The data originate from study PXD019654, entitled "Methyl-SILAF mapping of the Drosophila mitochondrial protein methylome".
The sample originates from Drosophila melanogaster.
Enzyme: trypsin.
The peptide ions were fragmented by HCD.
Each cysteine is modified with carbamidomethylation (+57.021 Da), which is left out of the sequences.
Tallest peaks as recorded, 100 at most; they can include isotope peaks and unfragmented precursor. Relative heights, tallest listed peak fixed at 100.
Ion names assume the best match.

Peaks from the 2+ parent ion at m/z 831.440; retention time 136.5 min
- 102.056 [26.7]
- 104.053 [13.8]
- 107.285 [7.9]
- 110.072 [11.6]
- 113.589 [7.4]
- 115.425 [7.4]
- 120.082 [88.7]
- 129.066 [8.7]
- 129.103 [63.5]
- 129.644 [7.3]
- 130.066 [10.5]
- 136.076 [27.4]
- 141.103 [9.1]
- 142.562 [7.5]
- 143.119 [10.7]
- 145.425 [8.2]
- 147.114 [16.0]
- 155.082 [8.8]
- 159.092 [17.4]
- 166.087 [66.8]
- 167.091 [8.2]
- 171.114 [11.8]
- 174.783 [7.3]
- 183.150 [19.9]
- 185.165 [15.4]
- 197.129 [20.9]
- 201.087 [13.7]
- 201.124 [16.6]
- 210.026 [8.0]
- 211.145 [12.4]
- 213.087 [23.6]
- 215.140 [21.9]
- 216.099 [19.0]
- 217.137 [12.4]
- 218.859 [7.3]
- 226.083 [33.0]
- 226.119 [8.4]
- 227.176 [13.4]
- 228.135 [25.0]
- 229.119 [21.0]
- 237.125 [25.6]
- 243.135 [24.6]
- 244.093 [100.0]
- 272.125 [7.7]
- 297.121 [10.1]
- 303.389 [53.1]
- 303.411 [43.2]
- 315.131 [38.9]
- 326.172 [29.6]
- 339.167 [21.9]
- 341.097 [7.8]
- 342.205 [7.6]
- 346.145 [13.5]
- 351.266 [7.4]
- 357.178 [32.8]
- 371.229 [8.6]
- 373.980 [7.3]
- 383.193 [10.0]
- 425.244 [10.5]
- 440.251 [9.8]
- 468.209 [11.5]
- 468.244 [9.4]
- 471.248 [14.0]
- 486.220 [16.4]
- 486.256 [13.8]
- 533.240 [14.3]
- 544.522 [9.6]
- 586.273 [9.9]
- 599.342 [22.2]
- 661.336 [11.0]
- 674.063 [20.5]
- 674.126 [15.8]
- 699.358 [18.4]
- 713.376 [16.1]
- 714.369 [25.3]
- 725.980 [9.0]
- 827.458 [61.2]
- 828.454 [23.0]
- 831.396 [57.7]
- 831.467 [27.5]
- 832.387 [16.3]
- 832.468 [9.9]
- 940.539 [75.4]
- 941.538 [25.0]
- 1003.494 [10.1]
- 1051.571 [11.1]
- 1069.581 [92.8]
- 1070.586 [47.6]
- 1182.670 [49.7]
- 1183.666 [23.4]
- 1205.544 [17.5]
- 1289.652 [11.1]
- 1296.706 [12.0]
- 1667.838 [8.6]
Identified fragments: 166.087 -> y1 | 237.125 -> y2 | 371.229 -> b3 | 486.256 -> b4 | 599.342 -> b5 | 714.369 -> b6 | 827.458 -> b7 | 940.539 -> b8 | 1069.581 -> b9 | 1182.670 -> b10 | 1296.706 -> b11 | 713.376 -> b12++ | 468.244 -> b4-H2O | 1051.571 -> b9-H2O | 297.121 -> NEA-H2O internal | 315.131 -> NEA internal | 339.167 -> EIN-H2O internal | 342.205 -> IDL internal | 357.178 -> EIN internal | 471.248 -> LEDI internal | 486.220 -> EINE internal | 102.056 -> immonium E | 120.082 -> immonium F | 167.091 -> y1 M+1 | 828.454 -> b7 M+1 | 941.538 -> b8 M+1 | 1070.586 -> b9 M+1 | 1183.666 -> b10 M+1
Proposed peptides: {"KLEDIDLIEINEAF": "99%"}
Molecular formula: C75H120N16O26
Calculated mass: 1660.8560 Da
Bonds covered: 11 of 13
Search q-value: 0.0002
Protein match: HL08109p (Acaa, Q9VL70)
Measured neutral mass: 1660.865 Da